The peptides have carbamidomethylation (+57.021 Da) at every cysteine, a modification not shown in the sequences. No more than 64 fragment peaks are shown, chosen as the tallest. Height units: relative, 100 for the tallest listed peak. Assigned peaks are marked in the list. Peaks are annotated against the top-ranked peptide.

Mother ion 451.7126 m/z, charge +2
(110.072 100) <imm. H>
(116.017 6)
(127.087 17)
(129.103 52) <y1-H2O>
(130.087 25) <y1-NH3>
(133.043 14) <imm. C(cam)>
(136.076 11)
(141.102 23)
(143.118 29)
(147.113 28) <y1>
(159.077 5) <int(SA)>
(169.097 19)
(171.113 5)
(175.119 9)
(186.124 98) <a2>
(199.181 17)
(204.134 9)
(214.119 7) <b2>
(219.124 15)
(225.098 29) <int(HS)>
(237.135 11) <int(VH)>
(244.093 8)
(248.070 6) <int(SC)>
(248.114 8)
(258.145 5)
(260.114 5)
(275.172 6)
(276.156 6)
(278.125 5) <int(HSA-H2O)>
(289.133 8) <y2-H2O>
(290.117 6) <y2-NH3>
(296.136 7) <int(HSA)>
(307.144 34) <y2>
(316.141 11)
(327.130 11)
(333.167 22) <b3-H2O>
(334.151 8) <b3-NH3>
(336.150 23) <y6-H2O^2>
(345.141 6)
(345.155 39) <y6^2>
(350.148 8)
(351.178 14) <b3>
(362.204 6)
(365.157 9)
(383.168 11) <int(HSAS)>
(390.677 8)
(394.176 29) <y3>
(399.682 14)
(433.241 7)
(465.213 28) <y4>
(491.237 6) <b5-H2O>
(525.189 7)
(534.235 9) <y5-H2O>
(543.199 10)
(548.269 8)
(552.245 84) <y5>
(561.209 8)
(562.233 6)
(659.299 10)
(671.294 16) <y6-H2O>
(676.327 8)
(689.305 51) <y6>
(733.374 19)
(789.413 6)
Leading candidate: NVHSASCK
Estimated probability: 0.99
Formula: C35H59N13O13S
Calculated mass: 901.4076 Da
Error: +3.4 ppm
Bond coverage: 6 of 7
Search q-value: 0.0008
Protein match: Chitinase-like protein 4 (Chil4, Q91Z98)
Position in protein: 388-395
Protein's organism: Mus musculus
Measured neutral mass: 901.411 Da
Residues whose order the peaks leave open: N1-V2

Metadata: Organism: Mus musculus. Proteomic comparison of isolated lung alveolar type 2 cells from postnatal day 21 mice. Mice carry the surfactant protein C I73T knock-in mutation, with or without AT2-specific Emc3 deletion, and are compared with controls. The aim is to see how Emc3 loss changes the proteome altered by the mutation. Conditions of this sample: strain: C57BL/6J; material: isolated lung alveolar type 2 cells; genotype: Sftpc I73T knock-in with Emc3 deletion in AT2 cells (I73T/CreERT;Emc3 flox/flox). The protease used was trypsin. Spectra from Q Exactive HF, fragmentation method HCD.